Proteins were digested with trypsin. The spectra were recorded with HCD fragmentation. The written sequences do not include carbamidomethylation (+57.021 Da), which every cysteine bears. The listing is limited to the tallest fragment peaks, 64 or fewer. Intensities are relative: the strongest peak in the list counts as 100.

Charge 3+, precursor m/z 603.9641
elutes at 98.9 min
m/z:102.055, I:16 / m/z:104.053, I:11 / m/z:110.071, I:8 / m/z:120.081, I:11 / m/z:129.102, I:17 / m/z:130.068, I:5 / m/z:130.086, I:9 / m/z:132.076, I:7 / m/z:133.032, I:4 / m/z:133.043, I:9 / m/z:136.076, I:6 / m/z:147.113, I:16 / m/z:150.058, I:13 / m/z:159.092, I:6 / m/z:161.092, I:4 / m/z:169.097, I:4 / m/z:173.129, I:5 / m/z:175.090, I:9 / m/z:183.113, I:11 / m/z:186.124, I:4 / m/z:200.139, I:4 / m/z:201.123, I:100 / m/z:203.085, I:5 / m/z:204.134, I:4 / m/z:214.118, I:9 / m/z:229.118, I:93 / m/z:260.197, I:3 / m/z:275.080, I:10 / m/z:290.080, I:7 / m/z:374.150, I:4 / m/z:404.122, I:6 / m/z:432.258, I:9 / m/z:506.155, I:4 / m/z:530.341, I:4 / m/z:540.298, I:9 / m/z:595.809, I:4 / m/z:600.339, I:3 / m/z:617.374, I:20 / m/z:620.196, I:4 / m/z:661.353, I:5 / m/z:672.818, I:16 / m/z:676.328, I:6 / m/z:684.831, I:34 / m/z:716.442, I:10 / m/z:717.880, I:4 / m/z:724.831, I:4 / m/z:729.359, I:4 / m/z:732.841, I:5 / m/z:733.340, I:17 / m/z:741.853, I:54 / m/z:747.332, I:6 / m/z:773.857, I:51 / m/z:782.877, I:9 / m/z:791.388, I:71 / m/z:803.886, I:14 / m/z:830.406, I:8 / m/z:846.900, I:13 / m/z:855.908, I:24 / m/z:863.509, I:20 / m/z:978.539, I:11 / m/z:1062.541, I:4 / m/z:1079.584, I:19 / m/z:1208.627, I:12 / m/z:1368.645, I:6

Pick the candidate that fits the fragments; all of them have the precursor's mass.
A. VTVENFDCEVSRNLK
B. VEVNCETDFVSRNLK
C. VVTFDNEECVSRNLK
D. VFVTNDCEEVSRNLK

B

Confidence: near certain, 99%
Annotation: imm(E) = 102.055, imm(F) = 120.081, y1-H2O = 129.102, y1-NH3 = 130.086, imm(C(cam)) = 133.043, y1 = 147.113, internal VN-CO = 186.124, a2 = 201.123, internal VN = 214.118, b2 = 229.118, y2 = 260.197, internal NC = 275.080, internal CE = 290.080, internal VNC = 374.150, internal NCE = 404.122, y7^2 = 432.258, internal CETD = 506.155, y4 = 530.341, y9^2 = 540.298, y10-H2O^2 = 595.809, y5 = 617.374, y11^2 = 684.831, y6 = 716.442, y12-H2O^2 = 732.841, y12-NH3^2 = 733.340, y12^2 = 741.853, y13-NH3^2 = 782.877, y13^2 = 791.388, y14-H2O^2 = 846.900, y14^2 = 855.908, y7 = 863.509, y8 = 978.539, y9 = 1079.584, y10 = 1208.627, y11 = 1368.645